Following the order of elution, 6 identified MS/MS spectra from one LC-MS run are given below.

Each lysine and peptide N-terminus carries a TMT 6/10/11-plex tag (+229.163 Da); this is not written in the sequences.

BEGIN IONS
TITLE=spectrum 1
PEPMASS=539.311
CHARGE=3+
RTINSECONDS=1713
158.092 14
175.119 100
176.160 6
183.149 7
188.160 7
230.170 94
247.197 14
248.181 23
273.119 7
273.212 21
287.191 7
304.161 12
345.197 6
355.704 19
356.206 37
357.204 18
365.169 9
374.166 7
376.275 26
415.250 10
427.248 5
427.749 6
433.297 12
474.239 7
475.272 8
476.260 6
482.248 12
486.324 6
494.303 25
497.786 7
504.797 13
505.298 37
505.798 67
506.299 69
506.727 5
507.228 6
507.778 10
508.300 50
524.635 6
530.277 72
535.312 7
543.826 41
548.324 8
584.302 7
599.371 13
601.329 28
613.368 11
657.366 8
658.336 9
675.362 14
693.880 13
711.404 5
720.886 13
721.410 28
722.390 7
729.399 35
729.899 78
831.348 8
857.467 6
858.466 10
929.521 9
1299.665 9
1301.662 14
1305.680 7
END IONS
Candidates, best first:
1. GQDQKPITDR - 0.99
Species: Drosophila melanogaster
Fragment assignments:
  158.09 y1-17
  175.12 y1
  230.17 cleaved tag
  273.12 y2-17
  287.19 b1
  374.17 y3-17
  415.25 b2
  508.30 b5(2+)
  530.28 b3
  535.31 y7-17(2+)
  543.83 y7(2+)
  584.30 y5-17
  601.33 y5
  613.37 b7(2+)
  658.34 b4
  721.41 b9(2+)

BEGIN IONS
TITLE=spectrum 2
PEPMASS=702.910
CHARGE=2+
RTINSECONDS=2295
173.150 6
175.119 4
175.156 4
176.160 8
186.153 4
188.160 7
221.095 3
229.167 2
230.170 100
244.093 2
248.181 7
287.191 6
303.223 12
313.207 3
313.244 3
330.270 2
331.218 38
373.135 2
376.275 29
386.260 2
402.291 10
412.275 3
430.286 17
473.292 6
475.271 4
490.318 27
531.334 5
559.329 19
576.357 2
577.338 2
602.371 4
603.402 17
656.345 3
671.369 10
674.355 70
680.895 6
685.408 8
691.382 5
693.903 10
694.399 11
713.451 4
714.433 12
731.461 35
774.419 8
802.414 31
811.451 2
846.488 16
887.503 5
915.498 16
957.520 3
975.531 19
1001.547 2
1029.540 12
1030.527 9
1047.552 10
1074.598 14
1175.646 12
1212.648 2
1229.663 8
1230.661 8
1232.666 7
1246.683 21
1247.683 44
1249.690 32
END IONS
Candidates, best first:
1. TVEDQLNK - 0.99
Fragment assignments:
  230.17 cleaved tag
  244.09 DQ internal
  303.22 a1
  331.22 b1
  373.14 EDQ internal
  376.28 y1
  402.29 a2
  412.28 b2-18
  430.29 b2
  473.29 y2-17
  490.32 y2
  531.33 a3
  559.33 b3
  603.40 y3
  656.35 b4-18
  674.36 b4
  693.90 precursor-18(2+)
  694.40 precursor-17(2+)
  713.45 y4-18
  714.43 y4-17
  731.46 y4
  774.42 a5
  802.41 b5
  846.49 y5
  887.50 a6
  915.50 b6
  957.52 y6-18
  975.53 y6
  1001.55 a7
  1029.54 b7
  1074.60 y7

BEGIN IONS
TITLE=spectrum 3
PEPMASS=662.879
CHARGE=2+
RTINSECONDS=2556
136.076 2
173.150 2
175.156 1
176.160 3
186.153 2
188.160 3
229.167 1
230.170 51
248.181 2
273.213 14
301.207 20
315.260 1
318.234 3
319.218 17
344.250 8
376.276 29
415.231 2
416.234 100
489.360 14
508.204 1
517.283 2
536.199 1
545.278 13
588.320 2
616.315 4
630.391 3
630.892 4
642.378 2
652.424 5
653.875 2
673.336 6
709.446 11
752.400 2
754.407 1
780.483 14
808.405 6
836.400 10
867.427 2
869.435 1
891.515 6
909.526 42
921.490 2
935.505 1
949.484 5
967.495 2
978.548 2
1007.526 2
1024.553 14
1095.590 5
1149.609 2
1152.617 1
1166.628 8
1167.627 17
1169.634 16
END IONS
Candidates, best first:
1. ADEAGYLK - 0.99
Fragment assignments:
  136.08 Imm-Y
  230.17 cleaved tag
  273.21 a1
  301.21 b1
  376.28 y1
  416.23 b2
  489.36 y2
  517.28 a3
  545.28 b3
  588.32 a4
  616.32 b4
  652.42 y3
  653.88 precursor-18(2+)
  673.34 b5
  709.45 y4
  780.48 y5
  808.41 a6
  836.40 b6
  891.52 y6-18
  909.53 y6
  921.49 a7
  949.48 b7
  1007.53 y7-17
  1024.55 y7

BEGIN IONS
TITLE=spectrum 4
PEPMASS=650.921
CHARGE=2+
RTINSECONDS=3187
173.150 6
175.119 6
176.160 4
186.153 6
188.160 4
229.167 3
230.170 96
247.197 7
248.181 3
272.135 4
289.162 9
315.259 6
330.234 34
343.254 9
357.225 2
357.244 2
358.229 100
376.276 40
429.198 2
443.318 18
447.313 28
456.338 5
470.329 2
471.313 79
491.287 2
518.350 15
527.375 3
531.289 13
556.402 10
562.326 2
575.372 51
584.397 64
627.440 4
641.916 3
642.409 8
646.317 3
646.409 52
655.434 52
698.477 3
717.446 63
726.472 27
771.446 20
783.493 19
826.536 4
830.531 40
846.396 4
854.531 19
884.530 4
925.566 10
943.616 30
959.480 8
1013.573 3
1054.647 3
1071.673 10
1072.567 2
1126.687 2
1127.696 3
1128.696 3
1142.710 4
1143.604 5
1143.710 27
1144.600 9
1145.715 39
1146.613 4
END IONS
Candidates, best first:
1. QLLAAGAAK - 0.99
Species: Drosophila melanogaster
Fragment assignments:
  230.17 cleaved tag
  330.23 a1
  358.23 b1
  376.28 y1
  443.32 a2
  447.31 y2
  471.31 b2
  518.35 y3
  556.40 a3
  575.37 y4
  584.40 b3
  627.44 a4
  641.92 precursor-18(2+)
  642.41 precursor-17(2+)
  646.41 y5
  655.43 b4
  698.48 a5
  717.45 y6
  726.47 b5
  783.49 b6
  826.54 a7
  830.53 y7
  854.53 b7
  925.57 b8
  943.62 y8
Looks chimeric with: IIAEDIENR, charge 2, m/z 651.37; its peaks: y1 175.12, y2 289.16, b2 456.34, b3 527.38, y4 531.29, y5 646.32, b5 771.45, y7 846.40, b6 884.53, y8 959.48, b7 1013.57

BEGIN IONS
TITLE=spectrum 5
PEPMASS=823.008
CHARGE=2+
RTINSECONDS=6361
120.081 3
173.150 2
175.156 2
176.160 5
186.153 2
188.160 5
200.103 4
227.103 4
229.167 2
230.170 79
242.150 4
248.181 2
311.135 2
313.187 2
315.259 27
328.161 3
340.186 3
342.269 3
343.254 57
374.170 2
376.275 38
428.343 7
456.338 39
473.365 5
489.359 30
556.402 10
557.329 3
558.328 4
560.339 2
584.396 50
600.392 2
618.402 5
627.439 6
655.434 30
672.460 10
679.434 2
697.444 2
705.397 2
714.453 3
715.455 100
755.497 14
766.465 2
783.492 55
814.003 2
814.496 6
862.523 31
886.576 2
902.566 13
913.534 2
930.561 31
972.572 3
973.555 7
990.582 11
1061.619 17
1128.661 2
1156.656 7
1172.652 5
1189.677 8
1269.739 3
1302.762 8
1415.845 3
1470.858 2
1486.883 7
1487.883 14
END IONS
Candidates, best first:
1. LLQAQFPELK - 0.99
Species: Drosophila melanogaster
Fragment assignments:
  120.08 Imm-F
  200.10 QA internal
  227.10 PE internal
  230.17 cleaved tag
  242.15 LQ internal
  313.19 LQA internal
  315.26 a1
  328.16 QAQ internal
  340.19 PEL internal
  343.25 b1
  374.17 FPE internal
  376.28 y1
  428.34 a2
  456.34 b2
  489.36 y2
  556.40 a3
  584.40 b3
  600.39 y3-18
  618.40 y3
  627.44 a4
  655.43 b4
  697.44 y4-18
  715.46 y4
  755.50 a5
  766.47 b5-17
  783.49 b5
  814.00 precursor-18(2+)
  814.50 precursor-17(2+)
  862.52 y5
  902.57 a6
  913.53 b6-17
  930.56 b6
  972.57 y6-18
  973.56 y6-17
  990.58 y6
  1061.62 y7
  1128.66 a8
  1156.66 b8
  1172.65 y8-17
  1189.68 y8
  1269.74 b9
  1302.76 y9

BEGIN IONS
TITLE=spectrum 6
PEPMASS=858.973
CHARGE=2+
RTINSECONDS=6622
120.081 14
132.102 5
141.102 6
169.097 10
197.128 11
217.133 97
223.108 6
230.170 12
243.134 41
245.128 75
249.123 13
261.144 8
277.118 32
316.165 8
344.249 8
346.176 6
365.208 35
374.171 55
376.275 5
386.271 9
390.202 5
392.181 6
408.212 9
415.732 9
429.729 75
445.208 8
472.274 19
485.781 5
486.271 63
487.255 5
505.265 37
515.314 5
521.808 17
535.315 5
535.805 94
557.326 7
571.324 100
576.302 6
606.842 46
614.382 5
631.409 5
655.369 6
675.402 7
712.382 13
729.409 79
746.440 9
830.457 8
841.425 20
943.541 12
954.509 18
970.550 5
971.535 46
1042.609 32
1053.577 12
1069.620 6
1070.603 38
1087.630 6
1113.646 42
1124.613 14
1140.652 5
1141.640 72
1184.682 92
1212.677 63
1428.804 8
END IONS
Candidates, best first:
1. REVDEIVAAPFEL - 0.99
Species: Drosophila melanogaster
Fragment assignments:
  120.08 Imm-F
  132.10 y1
  141.10 AP-28 internal
  169.10 AP internal
  217.13 PF-28 internal
  230.17 cleaved tag
  243.13 y2-18
  245.13 PF internal
  249.12 FE-28 internal
  261.14 y2
  277.12 FE internal
  316.17 APF internal
  374.17 PFE internal
  386.27 b1
  390.20 y3-18
  408.21 y3
  445.21 APFE internal
  486.27 b6(2+)
  487.26 y4-18
  505.27 y4
  515.31 b2
  535.81 b7(2+)
  571.32 b8(2+)
  576.30 y5
  606.84 b9(2+)
  614.38 b3
  655.37 b10(2+)
  712.38 b4-17
  729.41 b4
  841.43 b5-17
  943.54 a6
  954.51 b6-17
  971.54 b6
  1042.61 a7
  1053.58 b7-17
  1070.60 b7
  1113.65 a8
  1124.61 b8-17
  1141.64 b8
  1184.68 a9
  1212.68 b9

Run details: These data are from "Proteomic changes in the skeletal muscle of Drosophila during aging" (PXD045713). Source species: Drosophila melanogaster. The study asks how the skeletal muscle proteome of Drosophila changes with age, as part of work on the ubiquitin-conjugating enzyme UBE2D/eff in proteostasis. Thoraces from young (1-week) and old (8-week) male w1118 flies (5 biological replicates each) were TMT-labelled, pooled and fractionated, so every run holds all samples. The sample: run type: fraction series; strain: w1118; material: thorax (skeletal muscle), male; mixed conditions: age 1 week and 8 weeks; fraction: 9. Digested with trypsin. The spectra come from Orbitrap Fusion, and fragmentation was by HCD.